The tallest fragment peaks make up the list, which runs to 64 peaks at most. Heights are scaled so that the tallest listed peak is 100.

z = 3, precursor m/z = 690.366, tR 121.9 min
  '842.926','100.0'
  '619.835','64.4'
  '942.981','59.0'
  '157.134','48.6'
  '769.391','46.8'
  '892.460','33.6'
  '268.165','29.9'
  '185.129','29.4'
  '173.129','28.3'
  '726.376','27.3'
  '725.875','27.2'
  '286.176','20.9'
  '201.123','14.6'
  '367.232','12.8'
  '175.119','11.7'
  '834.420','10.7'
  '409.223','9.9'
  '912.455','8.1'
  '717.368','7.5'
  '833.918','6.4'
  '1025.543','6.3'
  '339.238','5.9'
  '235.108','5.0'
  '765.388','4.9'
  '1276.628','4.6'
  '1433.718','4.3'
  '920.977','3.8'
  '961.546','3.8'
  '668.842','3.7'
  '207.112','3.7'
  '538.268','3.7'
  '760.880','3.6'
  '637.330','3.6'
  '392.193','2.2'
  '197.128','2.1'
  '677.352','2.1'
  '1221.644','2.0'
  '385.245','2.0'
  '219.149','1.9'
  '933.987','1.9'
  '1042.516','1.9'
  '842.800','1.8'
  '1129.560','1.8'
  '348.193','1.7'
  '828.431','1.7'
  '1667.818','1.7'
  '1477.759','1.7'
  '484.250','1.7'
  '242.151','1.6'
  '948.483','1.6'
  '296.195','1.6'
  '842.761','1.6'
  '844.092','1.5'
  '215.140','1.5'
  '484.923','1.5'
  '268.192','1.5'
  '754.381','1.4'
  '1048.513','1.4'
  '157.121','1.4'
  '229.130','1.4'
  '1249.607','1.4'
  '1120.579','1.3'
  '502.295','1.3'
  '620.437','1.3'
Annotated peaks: [(157.134, "a2"), (173.129, "internal TV-CO"), (175.119, "y1"), (185.129, "b2"), (197.128, "internal IT-H2O"), (201.123, "internal TV"), (207.112, "internal FS-CO"), (215.140, "internal IT"), (229.130, "y2-NH3"), (235.108, "internal FS"), (268.165, "b3-H2O"), (286.176, "b3"), (348.193, "internal TVF"), (367.232, "b4-H2O"), (385.245, "b4"), (392.193, "y3-NH3"), (409.223, "y3"), (619.835, "y10++"), (637.330, "y5"), (668.842, "y11-NH3++"), (677.352, "y11++"), (717.368, "y12-NH3++"), (725.875, "y12++"), (726.376, "y12++ 13C"), (760.880, "y13-NH3++"), (765.388, "y6"), (769.391, "y13++"), (833.918, "y14-H2O++"), (834.420, "y14-NH3++"), (842.926, "y14++"), (892.460, "y15++"), (912.455, "y7"), (942.981, "y16++"), (1025.543, "y8"), (1221.644, "y10-NH3"), (1433.718, "y12-NH3"), (1667.818, "y14-NH3")]
Top hit: AITVFSPDGRLFQVEYAR (0.99)
Bond coverage: 13 of 17 | Neutral mass: 2068.076 Da | Order not fixed by the main ion series: A1-I2, G9-R10, V14-E15, Y16-A17

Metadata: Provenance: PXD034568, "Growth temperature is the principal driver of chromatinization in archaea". Anaerobic 10-day cultures pelleted; PreOmics iST kit lysis, sonication, Trypsin/LysC digestion; 100 µg loaded. Label-free DDA on Q Exactive with nano- or micro-flow C18 LC, positive mode, HCD top-12/top-10. Recorded for this sample: organism: Methanomassiliicoccus luminyensis; strain: DSM 25720; material: cells; extract: whole cell extract; time: 10 days growth. Protease: trypsin. Instrument = Q Exactive; fragmentation = HCD.